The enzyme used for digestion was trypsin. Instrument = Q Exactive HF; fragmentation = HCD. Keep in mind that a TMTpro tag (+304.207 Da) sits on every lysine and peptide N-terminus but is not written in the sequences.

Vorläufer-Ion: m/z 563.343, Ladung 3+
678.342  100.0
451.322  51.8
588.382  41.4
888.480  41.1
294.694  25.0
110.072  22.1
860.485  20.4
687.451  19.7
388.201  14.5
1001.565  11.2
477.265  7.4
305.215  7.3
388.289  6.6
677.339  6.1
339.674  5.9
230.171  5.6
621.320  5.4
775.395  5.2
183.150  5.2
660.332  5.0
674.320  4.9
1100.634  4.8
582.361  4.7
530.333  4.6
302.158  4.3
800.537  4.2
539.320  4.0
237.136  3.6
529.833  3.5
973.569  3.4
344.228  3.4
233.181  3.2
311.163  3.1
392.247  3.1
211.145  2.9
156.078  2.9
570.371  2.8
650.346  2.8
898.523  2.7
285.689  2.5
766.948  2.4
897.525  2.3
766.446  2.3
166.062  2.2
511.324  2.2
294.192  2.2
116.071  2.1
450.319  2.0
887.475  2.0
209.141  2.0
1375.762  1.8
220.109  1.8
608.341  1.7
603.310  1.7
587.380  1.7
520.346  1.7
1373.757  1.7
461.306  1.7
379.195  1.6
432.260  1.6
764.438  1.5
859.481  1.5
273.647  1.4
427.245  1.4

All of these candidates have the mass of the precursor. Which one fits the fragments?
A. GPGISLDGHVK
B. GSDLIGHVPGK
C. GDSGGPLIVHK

Candidate C.

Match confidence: very high
Ions assigned: b5+ (678.342) | y1+ (451.322) | y2+ (588.382) | b7+ (888.480) | y2++ (294.694) | imm. H (110.072) | a7+ (860.485) | y3+ (687.451) | b8+ (1001.565) | b2+ (477.265) | intact tag (305.215) | b4+ (621.320) | b6+ (775.395) | int(PL-CO) (183.150) | b5-H2O+ (660.332) | b9+ (1100.634) | y4+ (800.537) | int(VH) (237.136) | a8+ (973.569) | y3++ (344.228) | int(PL) (211.145) | y2-H2O+ (570.371) | a5+ (650.346) | int(VH-CO) (209.141) | b4-H2O+ (603.310)